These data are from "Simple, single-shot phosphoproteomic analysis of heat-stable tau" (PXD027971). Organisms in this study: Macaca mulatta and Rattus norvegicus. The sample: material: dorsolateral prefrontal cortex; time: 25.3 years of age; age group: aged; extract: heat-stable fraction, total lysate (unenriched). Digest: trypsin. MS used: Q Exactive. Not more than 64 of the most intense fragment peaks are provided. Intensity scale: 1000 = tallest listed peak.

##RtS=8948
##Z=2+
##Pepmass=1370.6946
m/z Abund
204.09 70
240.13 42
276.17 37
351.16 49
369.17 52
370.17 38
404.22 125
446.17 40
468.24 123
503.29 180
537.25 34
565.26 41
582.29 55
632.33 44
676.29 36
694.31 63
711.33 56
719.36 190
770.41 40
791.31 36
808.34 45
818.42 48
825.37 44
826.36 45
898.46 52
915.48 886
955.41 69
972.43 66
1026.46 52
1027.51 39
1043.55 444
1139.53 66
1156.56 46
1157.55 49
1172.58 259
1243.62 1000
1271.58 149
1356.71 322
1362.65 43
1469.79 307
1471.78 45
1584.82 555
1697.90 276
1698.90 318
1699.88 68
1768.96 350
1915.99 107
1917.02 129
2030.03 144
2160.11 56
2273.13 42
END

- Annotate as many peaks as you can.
  276.17 [y2 +TR], 404.22 [y3 +Q], 503.29 [y4 +V], 632.33 [y5 +E], 719.36 [y6 +S], 818.42 [y7 +V], 915.48 [y8 +P], 1043.55 [y9 +Q], 1172.58 [y10 +E], 1243.62 [y11 +A], 1356.71 [y12 +I], 1469.79 [y13 +L], 1584.82 [y14 +D], 1697.90 [y15 +I], 1915.99 [y17 +FA], 2030.03 [y18 +N], 2273.13 [y20 +NE], 240.13 [b2 +(pyro)-QK], 369.17 [b3 +E], 468.24 [b4 +V], 582.29 [b5 +N], 711.33 [b6 +E], 825.37 [b7 +N], 972.43 [b8 +F], 1156.56 [b10 +AI], 1271.58 [b11 +D], 898.46 [y8-NH3], 351.16 [b3-H2O], 565.26 [b5-NH3], 694.31 [b6-NH3], 808.34 [b7-NH3], 955.41 [b8-NH3], 1139.53 [b10-NH3], 1698.90 [y15 iso1]

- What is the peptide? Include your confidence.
  (pyro)-QKEVNENFAIDLIAEQPVSEVQTR
Conf.: 0.99

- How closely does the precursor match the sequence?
  Calc. m/z 1370.6930, error +1.1 ppm.

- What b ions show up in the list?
  b2, b3, b4, b5, b6, b7, b8, b10 and b11.